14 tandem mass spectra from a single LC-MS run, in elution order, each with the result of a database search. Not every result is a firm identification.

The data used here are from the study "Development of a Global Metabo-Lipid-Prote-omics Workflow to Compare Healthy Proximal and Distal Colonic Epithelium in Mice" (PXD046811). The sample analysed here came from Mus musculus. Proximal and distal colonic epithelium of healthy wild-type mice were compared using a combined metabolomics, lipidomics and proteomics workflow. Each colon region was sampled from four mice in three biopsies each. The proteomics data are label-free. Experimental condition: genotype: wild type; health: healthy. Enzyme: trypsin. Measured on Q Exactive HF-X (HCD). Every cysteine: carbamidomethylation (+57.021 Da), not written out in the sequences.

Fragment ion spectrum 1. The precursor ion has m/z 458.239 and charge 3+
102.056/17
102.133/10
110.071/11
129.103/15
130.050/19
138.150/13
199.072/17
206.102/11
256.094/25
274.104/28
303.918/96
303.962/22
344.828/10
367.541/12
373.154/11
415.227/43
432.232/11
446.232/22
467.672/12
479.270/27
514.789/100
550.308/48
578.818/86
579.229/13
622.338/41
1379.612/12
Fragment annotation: none
Sequences that fit: unassigned

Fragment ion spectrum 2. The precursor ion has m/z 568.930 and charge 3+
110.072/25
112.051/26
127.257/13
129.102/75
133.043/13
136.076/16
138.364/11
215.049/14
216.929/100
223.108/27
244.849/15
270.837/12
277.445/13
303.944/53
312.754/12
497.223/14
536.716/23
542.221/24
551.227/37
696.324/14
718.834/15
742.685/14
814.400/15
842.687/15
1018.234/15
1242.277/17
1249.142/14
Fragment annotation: none
Sequences that fit: unidentified

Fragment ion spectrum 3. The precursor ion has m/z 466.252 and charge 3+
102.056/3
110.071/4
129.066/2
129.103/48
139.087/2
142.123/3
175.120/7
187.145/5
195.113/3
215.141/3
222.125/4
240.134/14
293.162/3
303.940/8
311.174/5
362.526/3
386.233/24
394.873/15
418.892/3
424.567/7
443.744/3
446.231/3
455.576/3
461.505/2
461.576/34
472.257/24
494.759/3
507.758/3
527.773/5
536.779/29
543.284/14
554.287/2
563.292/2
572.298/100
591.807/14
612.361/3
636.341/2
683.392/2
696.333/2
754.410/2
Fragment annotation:
y1 175.120
y8++ 507.758
y9++ 543.284
y9+++ 362.526
y10++ 591.807
y10+++ 394.873
b2 215.141
y4-NH3 554.287
a2 187.145
E immonium 102.056
H immonium 110.071
Sequences that fit:
  LTPADKAEHMKR (leaning)

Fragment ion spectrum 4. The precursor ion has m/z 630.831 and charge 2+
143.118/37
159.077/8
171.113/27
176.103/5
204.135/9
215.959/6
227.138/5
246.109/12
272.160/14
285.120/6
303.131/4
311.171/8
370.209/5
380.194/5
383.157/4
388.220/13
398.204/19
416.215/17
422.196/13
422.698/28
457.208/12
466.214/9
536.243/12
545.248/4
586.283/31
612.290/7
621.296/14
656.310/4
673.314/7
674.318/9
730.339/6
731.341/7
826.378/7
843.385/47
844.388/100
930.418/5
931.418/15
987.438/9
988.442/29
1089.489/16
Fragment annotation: none
Sequences that fit: unknown

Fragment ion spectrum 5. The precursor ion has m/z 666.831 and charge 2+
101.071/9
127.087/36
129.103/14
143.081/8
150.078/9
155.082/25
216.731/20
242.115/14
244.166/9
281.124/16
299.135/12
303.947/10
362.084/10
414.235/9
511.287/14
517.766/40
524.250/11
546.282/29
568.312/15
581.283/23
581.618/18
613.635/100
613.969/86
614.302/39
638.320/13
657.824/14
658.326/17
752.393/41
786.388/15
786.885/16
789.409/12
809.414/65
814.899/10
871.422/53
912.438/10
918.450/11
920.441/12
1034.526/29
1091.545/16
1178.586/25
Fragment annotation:
y8 789.409
y9 918.450
b2 143.081
y1-H2O 129.103
precursor-H2O++ 657.824
Q immonium 101.071
precursor-H2O++ 13C 658.326
Sequences that fit:
  AAGSQESLEAGNAK (tentative)

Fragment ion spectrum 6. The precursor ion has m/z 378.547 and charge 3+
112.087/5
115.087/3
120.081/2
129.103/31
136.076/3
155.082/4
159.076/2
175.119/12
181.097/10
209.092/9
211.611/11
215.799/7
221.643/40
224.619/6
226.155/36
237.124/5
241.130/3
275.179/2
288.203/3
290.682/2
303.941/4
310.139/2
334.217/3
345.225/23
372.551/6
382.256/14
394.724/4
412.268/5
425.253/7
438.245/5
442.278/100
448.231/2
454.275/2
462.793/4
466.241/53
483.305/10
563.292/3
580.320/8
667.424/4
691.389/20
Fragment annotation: none
Sequences that fit: not identified

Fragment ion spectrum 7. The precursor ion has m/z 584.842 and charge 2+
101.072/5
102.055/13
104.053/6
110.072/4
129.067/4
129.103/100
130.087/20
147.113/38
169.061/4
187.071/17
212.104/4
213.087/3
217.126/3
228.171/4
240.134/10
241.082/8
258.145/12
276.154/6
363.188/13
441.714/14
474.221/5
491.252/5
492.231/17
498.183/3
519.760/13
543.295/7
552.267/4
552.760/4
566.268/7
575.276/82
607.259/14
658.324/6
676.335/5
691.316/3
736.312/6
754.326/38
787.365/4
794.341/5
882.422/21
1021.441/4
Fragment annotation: none
Sequences that fit: unassigned

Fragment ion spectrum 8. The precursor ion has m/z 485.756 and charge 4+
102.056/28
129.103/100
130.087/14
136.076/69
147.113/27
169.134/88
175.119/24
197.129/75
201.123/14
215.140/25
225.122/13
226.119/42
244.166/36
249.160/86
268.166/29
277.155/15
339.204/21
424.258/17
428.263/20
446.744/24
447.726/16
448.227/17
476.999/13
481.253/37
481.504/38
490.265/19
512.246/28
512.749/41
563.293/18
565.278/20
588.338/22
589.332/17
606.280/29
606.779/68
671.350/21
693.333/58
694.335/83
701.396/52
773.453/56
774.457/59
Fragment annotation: none
Sequences that fit: unknown

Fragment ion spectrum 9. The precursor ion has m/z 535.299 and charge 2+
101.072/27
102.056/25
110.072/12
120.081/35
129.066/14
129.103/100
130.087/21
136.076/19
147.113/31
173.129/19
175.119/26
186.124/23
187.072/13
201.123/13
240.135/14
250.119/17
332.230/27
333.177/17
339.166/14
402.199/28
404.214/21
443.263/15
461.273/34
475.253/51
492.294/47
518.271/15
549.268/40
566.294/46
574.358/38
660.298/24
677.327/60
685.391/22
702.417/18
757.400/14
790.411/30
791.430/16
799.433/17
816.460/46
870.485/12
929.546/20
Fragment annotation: none
Sequences that fit: unidentified
Part of the spectrum fits: KGTDFQLNQLEGKK/3 at m/z 535.96, with y1 147.113, b2 186.124, y3 332.230, b4 402.199, y4 461.273, b5 549.268, y5 574.358, b6 677.327, y6 702.417, b7 790.411, y7 816.460, y8 929.546

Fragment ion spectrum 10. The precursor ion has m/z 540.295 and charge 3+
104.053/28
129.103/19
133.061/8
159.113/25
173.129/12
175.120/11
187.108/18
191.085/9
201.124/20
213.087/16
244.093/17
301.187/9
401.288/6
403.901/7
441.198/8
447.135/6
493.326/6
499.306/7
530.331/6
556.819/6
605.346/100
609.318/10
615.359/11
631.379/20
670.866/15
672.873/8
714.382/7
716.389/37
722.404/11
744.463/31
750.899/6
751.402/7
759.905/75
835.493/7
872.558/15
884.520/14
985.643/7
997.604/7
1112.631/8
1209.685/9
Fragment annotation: none
Sequences that fit: no peptide assigned

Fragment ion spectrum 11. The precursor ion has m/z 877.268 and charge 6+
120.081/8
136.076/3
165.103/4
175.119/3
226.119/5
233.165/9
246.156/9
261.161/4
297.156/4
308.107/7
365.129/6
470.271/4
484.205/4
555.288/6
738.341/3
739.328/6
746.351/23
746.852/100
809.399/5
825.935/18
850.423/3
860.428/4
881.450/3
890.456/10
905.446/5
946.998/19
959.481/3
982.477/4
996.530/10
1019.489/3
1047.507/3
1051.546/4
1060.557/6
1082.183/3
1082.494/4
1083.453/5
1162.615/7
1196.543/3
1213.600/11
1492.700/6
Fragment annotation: none
Sequences that fit: no reliable match

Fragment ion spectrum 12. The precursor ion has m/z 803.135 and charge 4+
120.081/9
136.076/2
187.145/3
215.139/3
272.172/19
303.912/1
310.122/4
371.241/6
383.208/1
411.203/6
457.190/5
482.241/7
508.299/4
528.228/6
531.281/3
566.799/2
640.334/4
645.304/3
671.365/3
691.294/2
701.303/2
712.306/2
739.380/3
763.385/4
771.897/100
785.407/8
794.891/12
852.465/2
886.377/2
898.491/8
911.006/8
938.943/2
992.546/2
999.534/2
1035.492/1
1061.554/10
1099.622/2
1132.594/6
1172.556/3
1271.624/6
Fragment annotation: none
Sequences that fit: not identified

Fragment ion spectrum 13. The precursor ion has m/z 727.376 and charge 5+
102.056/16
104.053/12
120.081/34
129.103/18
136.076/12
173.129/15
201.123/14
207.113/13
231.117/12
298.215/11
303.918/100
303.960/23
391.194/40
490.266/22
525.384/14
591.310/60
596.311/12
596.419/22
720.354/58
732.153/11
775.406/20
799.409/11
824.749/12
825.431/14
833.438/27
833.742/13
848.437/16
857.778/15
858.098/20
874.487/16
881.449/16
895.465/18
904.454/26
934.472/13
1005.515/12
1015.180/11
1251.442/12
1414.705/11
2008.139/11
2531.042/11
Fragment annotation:
y3 391.194
y4 490.266
y5 591.310
y6 720.354
y7 833.438
y16++ 904.454
b7 775.406
b8 874.487
b9 1005.515
b21+++ 824.749
b22+++ 857.778
b23+++ 881.449
TV-CO internal 173.129
TV internal 201.123
VM internal 231.117
E immonium 102.056
M immonium 104.053
F immonium 120.081
Sequences that fit:
  LRVFDSGVMVIELQTHKEEEMVASALETVSER (fairly confident)

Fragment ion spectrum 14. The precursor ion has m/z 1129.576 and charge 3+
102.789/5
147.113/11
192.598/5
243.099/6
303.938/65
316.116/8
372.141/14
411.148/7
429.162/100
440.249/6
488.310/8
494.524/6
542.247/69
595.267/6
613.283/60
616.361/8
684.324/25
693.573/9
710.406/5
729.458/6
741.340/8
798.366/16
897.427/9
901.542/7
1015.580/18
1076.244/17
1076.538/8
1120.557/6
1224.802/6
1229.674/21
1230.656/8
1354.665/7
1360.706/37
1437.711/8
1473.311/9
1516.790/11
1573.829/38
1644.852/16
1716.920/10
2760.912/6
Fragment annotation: none
Sequences that fit: no confident match